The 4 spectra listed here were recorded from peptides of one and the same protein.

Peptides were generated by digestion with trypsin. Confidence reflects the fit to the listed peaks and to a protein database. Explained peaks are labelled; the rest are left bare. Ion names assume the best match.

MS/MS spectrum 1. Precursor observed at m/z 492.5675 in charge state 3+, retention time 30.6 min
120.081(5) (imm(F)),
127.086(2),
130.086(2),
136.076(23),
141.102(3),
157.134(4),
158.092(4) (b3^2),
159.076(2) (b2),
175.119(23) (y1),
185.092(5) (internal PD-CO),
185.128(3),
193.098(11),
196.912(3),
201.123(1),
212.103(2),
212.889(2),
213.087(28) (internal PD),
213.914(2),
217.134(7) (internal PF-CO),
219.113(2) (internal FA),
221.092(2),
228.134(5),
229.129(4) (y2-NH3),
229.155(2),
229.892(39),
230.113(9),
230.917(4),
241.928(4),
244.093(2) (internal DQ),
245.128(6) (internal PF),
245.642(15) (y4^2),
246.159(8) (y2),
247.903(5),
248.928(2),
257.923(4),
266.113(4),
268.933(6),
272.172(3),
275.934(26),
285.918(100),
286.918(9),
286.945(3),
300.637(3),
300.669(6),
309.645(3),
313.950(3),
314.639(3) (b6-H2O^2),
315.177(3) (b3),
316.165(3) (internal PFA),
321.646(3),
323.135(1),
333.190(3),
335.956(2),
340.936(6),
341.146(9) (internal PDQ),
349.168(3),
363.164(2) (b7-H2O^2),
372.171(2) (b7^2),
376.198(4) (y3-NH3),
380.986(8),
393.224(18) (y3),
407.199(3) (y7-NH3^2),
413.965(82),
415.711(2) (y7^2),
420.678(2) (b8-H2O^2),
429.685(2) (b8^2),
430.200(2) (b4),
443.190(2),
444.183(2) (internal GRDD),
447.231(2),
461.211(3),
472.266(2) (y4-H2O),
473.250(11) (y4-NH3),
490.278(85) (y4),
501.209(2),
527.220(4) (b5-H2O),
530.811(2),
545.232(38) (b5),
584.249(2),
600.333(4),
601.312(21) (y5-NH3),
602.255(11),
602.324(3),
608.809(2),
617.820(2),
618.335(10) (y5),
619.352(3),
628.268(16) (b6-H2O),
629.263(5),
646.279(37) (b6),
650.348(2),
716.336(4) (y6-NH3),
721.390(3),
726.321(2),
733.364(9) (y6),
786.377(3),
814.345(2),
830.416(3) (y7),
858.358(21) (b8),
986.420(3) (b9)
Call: TGRDDTPDQPFAR - 99%

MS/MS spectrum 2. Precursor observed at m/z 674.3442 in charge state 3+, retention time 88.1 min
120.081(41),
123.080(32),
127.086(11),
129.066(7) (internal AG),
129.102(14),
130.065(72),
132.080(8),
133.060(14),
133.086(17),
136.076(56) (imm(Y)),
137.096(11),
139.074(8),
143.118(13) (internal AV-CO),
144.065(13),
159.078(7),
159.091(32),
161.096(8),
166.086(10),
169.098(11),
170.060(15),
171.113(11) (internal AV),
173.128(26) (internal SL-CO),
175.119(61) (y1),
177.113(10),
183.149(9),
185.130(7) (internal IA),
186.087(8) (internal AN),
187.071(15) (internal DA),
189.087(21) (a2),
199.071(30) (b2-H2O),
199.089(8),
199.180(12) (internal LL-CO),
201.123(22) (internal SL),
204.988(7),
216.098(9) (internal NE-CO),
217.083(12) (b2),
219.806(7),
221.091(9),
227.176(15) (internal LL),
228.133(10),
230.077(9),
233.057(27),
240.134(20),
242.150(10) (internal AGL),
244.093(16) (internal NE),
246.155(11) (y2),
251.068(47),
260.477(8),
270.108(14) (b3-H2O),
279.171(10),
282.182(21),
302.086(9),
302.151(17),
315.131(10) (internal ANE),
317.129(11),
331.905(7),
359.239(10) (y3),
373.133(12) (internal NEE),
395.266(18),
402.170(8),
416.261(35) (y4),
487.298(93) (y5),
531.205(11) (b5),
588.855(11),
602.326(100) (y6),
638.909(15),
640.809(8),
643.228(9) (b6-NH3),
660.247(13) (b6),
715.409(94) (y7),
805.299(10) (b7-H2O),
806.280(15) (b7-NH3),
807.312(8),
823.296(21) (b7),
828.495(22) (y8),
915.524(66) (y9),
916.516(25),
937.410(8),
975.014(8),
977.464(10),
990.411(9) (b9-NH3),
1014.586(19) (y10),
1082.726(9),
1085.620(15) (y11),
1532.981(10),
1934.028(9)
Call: DTANEEYIAVSLLDAGLAR - 99%

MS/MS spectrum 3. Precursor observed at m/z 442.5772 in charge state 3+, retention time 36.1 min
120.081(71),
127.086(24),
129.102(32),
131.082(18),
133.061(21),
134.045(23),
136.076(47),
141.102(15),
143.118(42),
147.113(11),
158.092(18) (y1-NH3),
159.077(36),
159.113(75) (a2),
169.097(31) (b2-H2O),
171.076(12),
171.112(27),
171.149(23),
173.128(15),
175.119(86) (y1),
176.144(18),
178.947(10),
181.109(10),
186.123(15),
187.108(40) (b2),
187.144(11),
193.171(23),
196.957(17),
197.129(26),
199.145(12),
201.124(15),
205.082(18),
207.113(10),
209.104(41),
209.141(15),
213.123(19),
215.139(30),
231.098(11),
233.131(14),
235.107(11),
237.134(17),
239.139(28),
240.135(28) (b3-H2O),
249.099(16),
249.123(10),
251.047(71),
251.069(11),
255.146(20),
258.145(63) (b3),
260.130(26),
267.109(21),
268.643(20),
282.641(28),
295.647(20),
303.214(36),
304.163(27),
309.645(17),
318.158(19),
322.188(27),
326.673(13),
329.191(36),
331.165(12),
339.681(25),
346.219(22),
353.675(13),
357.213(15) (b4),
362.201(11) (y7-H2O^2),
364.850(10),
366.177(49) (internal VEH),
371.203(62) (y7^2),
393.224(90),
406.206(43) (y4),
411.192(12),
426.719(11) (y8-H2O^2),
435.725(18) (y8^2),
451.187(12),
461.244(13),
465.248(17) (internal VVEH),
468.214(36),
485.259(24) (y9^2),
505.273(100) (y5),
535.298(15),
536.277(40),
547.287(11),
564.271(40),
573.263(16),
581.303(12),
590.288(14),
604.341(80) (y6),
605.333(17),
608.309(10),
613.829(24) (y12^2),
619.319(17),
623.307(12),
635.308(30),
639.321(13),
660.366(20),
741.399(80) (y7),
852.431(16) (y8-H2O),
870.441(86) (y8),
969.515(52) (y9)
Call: VSAVVEHVVSGSR - 99%

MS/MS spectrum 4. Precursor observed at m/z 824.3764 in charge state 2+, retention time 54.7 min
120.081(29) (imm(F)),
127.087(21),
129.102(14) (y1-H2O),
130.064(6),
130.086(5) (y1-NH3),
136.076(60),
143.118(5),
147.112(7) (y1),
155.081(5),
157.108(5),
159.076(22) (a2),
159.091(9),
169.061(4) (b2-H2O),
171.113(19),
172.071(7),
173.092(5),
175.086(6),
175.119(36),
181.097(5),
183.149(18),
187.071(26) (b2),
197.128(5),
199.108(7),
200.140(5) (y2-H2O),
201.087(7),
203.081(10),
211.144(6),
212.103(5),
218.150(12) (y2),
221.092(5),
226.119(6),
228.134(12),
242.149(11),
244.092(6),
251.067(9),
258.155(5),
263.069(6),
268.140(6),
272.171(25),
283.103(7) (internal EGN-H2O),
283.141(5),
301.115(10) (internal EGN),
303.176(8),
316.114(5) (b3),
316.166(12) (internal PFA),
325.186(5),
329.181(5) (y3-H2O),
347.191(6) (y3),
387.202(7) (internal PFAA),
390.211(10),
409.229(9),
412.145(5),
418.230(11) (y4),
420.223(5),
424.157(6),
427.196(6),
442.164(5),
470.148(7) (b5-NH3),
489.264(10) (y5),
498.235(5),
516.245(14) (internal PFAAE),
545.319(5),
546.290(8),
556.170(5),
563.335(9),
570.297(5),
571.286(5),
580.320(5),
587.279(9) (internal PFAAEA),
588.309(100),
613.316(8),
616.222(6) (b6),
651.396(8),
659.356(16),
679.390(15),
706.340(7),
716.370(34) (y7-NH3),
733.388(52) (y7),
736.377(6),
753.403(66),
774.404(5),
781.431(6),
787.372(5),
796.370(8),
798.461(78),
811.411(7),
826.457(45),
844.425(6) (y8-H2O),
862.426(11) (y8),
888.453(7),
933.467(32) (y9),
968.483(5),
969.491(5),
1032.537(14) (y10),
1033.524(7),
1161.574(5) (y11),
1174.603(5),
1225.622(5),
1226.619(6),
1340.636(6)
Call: DAEGNEVAEPFAAEAK - 99%

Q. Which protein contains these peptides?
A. Staphylococcal nuclease domain-containing protein 1 (PTSG_03616, F2U638, Salpingoeca rosetta).

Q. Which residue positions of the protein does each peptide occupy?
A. DTANEEYIAVSLLDAGLAR (100-118), DAEGNEVAEPFAAEAK (218-233), VSAVVEHVVSGSR (500-512), TGRDDTPDQPFAR (536-548).

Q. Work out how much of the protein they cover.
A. 7% of the protein: 61 of 870 residues.